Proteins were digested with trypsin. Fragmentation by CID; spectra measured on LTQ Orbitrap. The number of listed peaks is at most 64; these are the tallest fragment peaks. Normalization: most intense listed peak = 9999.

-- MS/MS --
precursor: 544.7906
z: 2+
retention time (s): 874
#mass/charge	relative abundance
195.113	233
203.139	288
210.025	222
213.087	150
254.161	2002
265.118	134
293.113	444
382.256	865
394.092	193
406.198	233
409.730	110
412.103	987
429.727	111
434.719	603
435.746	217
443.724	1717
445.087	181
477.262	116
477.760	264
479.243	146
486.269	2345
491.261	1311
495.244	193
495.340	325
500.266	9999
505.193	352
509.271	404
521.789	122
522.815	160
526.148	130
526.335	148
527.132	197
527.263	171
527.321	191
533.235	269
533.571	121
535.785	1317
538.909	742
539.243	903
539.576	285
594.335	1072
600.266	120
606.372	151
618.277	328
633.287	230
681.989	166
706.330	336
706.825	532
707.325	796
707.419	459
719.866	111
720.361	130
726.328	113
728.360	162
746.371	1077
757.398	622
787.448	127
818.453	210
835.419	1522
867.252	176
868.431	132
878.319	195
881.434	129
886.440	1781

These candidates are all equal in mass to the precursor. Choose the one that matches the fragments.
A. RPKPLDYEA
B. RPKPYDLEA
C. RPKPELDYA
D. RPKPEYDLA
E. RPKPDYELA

E, that is, RPKPDYELA. b and y ion matches: 7 for A, 7 for B, 5 for C, 8 for D and 11 for E.

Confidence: firm, 98%
Peak assignments:
y2 +LA: 203.14
y4 +YE: 495.24
y6 +PD: 707.33
y7 +K: 835.42
b2 +RP: 254.16
b3 +K: 382.26
b5 +PD: 594.34
b6 +Y: 757.40
b7 +E: 886.44
b7++: 443.72
b8++ +L: 500.27
b7-H2O: 868.43
b7-H2O++: 434.72
b8-H2O++: 491.26
precursor-H2O++: 535.79
internal PD: 213.09
internal YE-CO: 265.12
internal YE: 293.11
internal YEL: 406.20
internal PDYE: 505.19
internal PDYEL: 618.28